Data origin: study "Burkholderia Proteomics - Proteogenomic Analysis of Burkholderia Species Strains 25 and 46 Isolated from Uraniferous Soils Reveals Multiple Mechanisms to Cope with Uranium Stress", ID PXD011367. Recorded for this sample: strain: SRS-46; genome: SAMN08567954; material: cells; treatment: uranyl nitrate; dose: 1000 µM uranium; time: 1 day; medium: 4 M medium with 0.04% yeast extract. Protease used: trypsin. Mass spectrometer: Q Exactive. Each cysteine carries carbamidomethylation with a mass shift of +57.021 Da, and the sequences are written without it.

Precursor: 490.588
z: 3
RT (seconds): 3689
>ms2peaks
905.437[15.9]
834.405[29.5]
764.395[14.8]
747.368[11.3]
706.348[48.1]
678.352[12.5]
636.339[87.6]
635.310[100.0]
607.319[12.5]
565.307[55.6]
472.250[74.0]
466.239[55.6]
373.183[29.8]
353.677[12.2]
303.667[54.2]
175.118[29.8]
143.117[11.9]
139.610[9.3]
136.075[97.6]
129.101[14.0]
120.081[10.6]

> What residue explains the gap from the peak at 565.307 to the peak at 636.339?
gap=71.032; residue=alanine (A); residue mass=71.037

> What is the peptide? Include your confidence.
RTDVYAQAVYQR
ID confidence: 99%

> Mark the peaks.
Y immonium 136.075, y1 175.118, b6²⁺ 353.677, b3 373.183, y3 466.239, b4 472.250, y4 565.307, a5 607.319, b5 635.310, y5 636.339, a6 678.352, b6 706.348, y6-NH3 747.368, y6 764.395, b7 834.405, b8 905.437

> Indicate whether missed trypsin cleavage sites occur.
Missed cleavage count: 1; located after R1.

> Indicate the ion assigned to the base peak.
That's b5 at m/z 635.310, in other words the first 5 residues (RTDVY), charge 1+.